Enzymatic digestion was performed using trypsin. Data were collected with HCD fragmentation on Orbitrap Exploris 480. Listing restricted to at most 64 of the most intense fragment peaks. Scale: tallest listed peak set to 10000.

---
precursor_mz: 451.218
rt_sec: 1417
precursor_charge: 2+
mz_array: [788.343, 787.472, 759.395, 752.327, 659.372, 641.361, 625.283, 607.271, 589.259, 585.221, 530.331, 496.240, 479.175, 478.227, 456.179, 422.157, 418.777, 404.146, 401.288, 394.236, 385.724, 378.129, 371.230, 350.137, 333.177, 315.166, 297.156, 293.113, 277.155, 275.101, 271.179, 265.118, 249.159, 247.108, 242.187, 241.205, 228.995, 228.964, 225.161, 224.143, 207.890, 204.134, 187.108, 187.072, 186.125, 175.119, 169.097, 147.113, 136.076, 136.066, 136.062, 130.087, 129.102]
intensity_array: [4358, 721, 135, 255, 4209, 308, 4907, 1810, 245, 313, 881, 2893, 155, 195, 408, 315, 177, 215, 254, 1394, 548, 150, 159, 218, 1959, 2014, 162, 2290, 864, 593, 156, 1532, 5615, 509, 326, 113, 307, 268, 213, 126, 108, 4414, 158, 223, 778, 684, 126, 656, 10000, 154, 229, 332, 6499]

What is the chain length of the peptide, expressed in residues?
A total of 7 residues.

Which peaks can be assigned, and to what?
129.102 (y1-H2O+), 130.087 (y1-NH3+), 136.076 (imm. Y), 147.113 (y1+), 186.125 (y2-H2O+), 187.072 (EG internal), 187.108 (y2-NH3+), 204.134 (y2+), 249.159 (a2+), 265.118 (YE-CO internal), 275.101 (YE-H2O internal), 277.155 (b2+), 293.113 (YE internal), 315.166 (y3-H2O+), 333.177 (y3+), 350.137 (YEG internal), 404.146 (EYE-H2O internal), 422.157 (EYE internal), 456.179 (YEY internal), 478.227 (y4-H2O+), 479.175 (EYEG internal), 496.240 (y4+), 585.221 (YEYE internal), 607.271 (y5-H2O+), 625.283 (y5+), 788.343 (y6+)

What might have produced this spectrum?
  LYEYEGK 0.99

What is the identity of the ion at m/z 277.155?
mz=277.155; ion=b2+; description=the first 2 residues (LY), charge 1+

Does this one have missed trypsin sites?
None.

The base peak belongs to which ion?
The ion imm. Y accounts for m/z 136.076: the immonium ion of tyrosine.

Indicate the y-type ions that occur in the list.
y1, y2, y3, y4, y5 and y6.